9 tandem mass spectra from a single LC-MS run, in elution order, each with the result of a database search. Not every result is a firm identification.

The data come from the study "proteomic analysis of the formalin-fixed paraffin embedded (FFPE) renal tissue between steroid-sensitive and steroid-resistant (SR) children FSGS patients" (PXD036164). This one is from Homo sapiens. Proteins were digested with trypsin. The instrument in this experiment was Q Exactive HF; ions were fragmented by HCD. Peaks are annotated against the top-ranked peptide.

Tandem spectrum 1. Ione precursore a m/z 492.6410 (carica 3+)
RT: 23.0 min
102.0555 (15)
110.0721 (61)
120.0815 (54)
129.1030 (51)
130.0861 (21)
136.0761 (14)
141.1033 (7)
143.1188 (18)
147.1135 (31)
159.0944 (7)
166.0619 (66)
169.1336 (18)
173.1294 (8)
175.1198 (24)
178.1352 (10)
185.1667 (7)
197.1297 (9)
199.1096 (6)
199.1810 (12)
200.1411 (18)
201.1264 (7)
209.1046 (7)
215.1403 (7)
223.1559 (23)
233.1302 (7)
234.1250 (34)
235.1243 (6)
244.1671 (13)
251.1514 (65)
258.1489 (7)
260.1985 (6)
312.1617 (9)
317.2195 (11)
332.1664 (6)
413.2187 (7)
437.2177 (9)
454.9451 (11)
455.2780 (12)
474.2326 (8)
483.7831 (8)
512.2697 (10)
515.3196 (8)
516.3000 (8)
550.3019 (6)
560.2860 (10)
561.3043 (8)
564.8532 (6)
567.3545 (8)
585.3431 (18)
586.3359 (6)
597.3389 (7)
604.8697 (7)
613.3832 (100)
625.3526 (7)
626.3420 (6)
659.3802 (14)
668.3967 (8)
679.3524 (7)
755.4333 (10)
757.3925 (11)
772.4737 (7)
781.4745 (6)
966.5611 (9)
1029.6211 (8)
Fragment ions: 147.11 [y1+]; 260.20 [y2+]; 317.22 [y3+]; 1029.62 [y9+]; 515.32 [y9++]; 564.85 [y10++]; 613.38 [y11++]; 454.95 [y12+++]; 251.15 [b2+]; 129.10 [y1-H2O+]; 130.09 [y1-NH3+]; 604.87 [y11-NH3++]; 223.16 [a2+]; 567.35 [int PVDK(+14.02)L]; 668.40 [int PVDK(+14.02)LT]; 110.07 [immonium H]; 455.28 [y12+++ iso1]
What it could be:
- IHPVDK(+14.02)LTIQGLK	0.65
- IHPVD(+14.02)KLTIQGLK	0.20
Same sequence; the site is what is uncertain.
Protein match: Aconitate hydratase, mitochondrial (ACO2, Q99798)
Species: Homo sapiens
Neutral mass: 1474.901 Da

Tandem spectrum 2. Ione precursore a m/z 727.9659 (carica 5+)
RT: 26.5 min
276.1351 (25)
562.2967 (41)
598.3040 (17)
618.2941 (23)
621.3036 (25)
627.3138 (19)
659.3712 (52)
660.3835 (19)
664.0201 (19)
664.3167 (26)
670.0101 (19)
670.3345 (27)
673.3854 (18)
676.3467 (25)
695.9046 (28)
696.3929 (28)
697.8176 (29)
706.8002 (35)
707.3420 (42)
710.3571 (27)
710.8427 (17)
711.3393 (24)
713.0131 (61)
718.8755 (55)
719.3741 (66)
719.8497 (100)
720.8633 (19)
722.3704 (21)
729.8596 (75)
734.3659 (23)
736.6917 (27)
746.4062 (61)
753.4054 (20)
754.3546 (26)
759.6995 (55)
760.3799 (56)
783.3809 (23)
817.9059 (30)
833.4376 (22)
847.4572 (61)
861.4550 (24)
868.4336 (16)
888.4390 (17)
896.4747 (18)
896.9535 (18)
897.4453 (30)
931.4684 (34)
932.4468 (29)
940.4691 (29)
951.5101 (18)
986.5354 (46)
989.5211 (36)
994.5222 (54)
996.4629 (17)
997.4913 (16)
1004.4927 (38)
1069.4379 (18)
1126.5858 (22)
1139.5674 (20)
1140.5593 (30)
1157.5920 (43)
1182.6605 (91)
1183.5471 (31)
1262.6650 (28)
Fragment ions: 659.37 [y7+]; 746.41 [y8+]; 847.46 [y9+]; 994.52 [y10+]; 1157.59 [y11+]; 817.91 [b14++]; 868.43 [b15++]; 896.95 [b16++]; 598.30 [b16+++]; 940.47 [b17++]; 627.31 [b17+++]; 1004.49 [b18++]; 713.01 [b19+++]; 736.69 [b20+++]; 1183.55 [b22++]; 1139.57 [y11-H2O+]; 1140.56 [y11-NH3+]; 753.41 [b7-NH3+]; 888.44 [b16-NH3++]; 931.47 [b17-H2O++]
What it could be:
- K(+14.02)LLNEASTTHHC(+57.02)VETGSQEASAIYFTSGTSGLPK	0.20
- KLLNE(+14.02)ASTTHHC(+57.02)VETGSQEASAIYFTSGTSGLPK	0.05
- KLLNEASTTHHC(+57.02)VE(+14.02)TGSQEASAIYFTSGTSGLPK	0.05
Same sequence; the site is what is uncertain.
Neutral mass: 3634.793 Da

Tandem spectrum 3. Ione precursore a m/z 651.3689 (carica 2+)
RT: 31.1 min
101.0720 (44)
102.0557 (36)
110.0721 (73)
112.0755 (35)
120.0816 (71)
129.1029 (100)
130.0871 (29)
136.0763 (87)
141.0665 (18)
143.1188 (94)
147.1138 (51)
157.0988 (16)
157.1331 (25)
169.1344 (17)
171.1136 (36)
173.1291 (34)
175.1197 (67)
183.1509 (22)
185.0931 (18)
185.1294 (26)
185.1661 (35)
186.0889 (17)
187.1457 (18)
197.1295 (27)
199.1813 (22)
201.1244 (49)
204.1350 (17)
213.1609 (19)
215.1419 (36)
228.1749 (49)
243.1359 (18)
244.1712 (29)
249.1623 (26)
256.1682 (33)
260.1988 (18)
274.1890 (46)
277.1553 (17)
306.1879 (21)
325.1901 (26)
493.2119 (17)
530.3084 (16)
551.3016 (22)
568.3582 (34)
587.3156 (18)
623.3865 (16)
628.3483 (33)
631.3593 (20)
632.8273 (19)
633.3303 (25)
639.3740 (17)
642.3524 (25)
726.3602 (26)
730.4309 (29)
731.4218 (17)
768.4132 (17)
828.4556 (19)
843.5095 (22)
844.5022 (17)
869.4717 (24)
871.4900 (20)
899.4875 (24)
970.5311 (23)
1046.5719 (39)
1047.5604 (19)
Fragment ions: 175.12 [y1+]; 628.35 [y5+]; 828.46 [y7+]; 1046.57 [y9+]; 256.17 [b2+]; 899.49 [b8+]; 129.10 [a1+]; 228.17 [a2+]; 642.35 [precursor-H2O++]; 325.19 [int PQV]; 101.07 [immonium Q]; 102.06 [immonium E]; 120.08 [immonium F]
What it could be:
- K(+27.99)VFASLPQVER	0.40
Neutral mass: 1300.723 Da

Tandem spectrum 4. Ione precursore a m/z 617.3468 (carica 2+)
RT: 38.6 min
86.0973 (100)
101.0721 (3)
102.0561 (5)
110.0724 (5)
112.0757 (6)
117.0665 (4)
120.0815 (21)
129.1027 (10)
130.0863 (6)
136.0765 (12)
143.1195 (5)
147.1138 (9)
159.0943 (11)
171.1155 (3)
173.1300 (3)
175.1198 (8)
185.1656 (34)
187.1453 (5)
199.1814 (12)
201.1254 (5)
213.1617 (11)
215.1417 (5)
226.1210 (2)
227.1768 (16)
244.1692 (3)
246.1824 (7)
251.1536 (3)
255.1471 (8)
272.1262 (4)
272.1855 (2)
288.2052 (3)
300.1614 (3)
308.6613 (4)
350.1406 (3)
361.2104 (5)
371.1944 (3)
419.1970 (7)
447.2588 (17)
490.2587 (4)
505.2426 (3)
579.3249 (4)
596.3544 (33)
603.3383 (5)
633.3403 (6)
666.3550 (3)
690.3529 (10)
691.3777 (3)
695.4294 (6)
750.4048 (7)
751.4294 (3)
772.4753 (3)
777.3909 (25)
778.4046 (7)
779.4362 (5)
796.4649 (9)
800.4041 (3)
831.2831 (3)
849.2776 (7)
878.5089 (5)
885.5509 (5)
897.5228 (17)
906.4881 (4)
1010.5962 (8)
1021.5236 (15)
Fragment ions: 147.11 [y1+]; 246.18 [y2+]; 361.21 [y3+]; 490.26 [y4+]; 603.34 [y5+]; 750.40 [y6+]; 906.49 [y7+]; 1021.52 [y8+]; 213.16 [b2+]; 129.10 [y1-H2O+]; 130.09 [y1-NH3+]; 185.17 [a2+]; 371.19 [int VDK(+27.99)]; 419.20 [int DK(+27.99)F]; 86.10 [immonium L/I]; 102.06 [immonium E]; 120.08 [immonium F]
What it could be:
- LVDK(+27.99)FLEDVK	0.90
Calculated mass: 1232.6653 Da
Intensity explained: 44%
Protein match: Alpha-1-antitrypsin (SERPINA1, P01009)
Species: Homo sapiens
Neutral mass: 1232.679 Da

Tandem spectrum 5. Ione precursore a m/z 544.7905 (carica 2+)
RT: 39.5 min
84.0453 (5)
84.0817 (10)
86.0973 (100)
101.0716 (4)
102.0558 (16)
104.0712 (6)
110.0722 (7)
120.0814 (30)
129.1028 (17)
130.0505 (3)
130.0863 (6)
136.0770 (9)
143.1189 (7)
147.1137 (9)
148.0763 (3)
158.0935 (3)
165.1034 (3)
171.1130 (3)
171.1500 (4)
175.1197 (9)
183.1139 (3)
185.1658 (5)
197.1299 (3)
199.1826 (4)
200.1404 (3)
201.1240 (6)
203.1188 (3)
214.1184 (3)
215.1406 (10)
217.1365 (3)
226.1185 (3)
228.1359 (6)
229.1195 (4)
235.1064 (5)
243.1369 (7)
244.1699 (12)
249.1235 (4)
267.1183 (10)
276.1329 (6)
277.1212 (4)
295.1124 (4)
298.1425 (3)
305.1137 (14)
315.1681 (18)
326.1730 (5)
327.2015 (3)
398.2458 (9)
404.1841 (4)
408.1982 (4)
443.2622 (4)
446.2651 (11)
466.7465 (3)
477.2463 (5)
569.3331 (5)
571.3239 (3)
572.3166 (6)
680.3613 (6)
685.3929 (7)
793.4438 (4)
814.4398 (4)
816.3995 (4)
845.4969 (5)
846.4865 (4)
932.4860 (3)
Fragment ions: 315.17 [y3+]; 443.26 [y4+]; 685.39 [y6+]; 305.11 [b2+]; 404.18 [b3+]; 298.14 [y3-NH3+]; 148.08 [a1+]; 277.12 [a2+]; 84.05 [immonium E-H2O]; 84.08 [immonium K-NH3]; 86.10 [immonium L/I]; 101.07 [immonium Q]; 102.06 [immonium E]; 120.08 [immonium F]
What it could be:
- (+27.99)-FEVIEKPQA	0.50
Neutral mass: 1087.566 Da

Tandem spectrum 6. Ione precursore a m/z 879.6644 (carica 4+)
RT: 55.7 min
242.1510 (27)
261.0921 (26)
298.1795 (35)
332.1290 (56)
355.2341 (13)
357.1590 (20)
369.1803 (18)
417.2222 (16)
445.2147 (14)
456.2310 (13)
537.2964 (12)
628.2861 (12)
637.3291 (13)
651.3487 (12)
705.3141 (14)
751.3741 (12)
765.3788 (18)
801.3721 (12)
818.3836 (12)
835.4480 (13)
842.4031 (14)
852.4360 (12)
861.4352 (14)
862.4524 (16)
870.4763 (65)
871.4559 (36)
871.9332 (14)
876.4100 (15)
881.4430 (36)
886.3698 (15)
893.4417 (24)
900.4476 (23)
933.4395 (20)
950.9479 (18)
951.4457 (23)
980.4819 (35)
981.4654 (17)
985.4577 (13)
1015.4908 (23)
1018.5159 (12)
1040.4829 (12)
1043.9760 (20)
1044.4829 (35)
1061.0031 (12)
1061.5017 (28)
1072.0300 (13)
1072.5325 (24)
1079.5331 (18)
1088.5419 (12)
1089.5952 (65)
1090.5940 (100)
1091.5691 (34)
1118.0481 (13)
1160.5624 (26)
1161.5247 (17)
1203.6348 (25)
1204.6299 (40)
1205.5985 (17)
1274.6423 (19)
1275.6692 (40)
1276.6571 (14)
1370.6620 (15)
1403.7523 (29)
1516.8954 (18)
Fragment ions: 893.44 [y7+]; 980.48 [y8+]; 1079.53 [y9+]; 1370.66 [y11+]; 950.95 [y16++]; 1043.98 [y17++]; 261.09 [b2+]; 332.13 [b3+]; 445.21 [b4+]; 801.37 [b7+]; 900.45 [b8+]; 876.41 [y7-NH3+]; 951.45 [y16++ iso1]; 1044.48 [y17++ iso1]
What it could be:
- MEAIPC(+57.02)VVGDEEVWTSDVQYQVSPFNH(+57.02)GHK	0.20
- MEAIPC(+57.02)VVGDEEVWTSDVQYQVSPFNHGH(+57.02)K	0.20
Same sequence; the site is what is uncertain.
Neutral mass: 3514.628 Da

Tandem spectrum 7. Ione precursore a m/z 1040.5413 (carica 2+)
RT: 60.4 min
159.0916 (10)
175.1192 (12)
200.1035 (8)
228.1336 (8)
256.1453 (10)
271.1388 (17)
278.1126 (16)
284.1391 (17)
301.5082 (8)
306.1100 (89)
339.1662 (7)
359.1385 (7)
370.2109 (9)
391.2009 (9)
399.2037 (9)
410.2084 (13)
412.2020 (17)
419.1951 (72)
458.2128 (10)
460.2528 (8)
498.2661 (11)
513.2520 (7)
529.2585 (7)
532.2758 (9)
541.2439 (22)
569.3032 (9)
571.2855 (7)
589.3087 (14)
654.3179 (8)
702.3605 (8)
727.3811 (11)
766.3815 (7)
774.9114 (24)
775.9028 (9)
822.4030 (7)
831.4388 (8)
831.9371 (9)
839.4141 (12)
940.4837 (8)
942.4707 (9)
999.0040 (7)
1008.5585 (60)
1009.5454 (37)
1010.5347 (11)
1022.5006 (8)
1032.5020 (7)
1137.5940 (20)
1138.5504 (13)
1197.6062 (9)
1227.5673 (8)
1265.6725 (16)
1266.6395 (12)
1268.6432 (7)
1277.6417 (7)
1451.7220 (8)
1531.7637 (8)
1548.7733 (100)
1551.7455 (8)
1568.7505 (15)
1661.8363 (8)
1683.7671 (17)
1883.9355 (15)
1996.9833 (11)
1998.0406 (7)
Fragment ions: 175.12 [y1+]; 727.38 [y6+]; 1008.56 [y9+]; 1137.59 [y10+]; 569.30 [y10++]; 1265.67 [y11+]; 1451.72 [y12+]; 1548.77 [y13+]; 774.91 [y13++]; 831.44 [y14++]; 306.11 [b3+]; 419.20 [b4+]; 532.28 [b5+]; 1568.75 [b14+]; 1531.76 [y13-NH3+]; 766.38 [y13-NH3++]; 1551.75 [b14-NH3+]; 278.11 [a3+]; 228.13 [int LN]; 256.15 [int PW-CO]; 284.14 [int PW]; 159.09 [immonium W]; 831.94 [y14++ iso1]
What it could be:
- (+27.99)-GGYILPWQEPALNTHLSR	0.80
Neutral mass: 2079.068 Da

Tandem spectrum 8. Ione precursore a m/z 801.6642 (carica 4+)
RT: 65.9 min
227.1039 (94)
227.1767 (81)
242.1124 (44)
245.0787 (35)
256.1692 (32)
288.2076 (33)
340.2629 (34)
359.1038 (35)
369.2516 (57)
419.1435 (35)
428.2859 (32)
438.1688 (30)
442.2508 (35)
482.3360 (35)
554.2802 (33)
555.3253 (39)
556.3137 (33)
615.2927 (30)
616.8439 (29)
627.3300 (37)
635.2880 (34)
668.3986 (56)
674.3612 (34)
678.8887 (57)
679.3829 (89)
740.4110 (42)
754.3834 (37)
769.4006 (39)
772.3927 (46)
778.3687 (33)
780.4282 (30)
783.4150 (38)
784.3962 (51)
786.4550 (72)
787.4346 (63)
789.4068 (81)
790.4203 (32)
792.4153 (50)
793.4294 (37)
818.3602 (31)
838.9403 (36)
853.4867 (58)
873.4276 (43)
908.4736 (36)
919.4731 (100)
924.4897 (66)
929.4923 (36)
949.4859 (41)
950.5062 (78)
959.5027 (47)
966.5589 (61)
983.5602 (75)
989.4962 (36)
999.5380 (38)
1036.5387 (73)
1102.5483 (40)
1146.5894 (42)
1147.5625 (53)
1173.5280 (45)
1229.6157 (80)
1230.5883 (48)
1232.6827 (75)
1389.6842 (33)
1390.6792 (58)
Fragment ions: 554.28 [y4+]; 1232.68 [y10+]; 616.84 [y10++]; 789.41 [y13++]; 838.94 [y14++]; 959.50 [y17++]; 1173.53 [b12+]
What it could be:
- LVNSVAGC(+57.02)ADDALAGLVAC(+57.02)NPNLQLLQGH(+57.02)R	0.35
Neutral mass: 3202.628 Da

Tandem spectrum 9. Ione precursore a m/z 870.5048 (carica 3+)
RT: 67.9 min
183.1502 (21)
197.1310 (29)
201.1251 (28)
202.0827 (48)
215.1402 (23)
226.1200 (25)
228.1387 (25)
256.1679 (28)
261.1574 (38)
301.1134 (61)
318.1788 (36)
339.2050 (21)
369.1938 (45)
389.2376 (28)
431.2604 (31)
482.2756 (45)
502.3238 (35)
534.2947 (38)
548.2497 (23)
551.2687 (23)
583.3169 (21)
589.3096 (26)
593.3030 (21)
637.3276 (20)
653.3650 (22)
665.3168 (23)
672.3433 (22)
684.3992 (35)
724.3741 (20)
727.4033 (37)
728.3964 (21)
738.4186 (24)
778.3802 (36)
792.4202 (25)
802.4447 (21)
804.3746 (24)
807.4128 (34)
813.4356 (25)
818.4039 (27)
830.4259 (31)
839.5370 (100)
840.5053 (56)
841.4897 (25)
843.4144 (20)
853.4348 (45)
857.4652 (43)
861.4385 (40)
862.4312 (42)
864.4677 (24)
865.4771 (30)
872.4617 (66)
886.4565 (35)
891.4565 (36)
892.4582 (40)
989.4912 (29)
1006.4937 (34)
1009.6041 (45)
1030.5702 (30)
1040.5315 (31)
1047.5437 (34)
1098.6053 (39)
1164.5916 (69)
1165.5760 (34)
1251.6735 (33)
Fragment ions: 261.16 [y2+]; 318.18 [y3+]; 431.26 [y4+]; 839.54 [y8+]; 301.11 [b2+]; 778.38 [b6+]; 891.46 [b7+]; 1006.49 [b8+]; 728.40 [b12-NH3++]; 792.42 [b13-NH3++]; 892.46 [b7+ iso1]
What it could be:
- (+57.02)-NELHNLLDKPQLQGIPVLVLGNK	0.35
Neutral mass: 2608.493 Da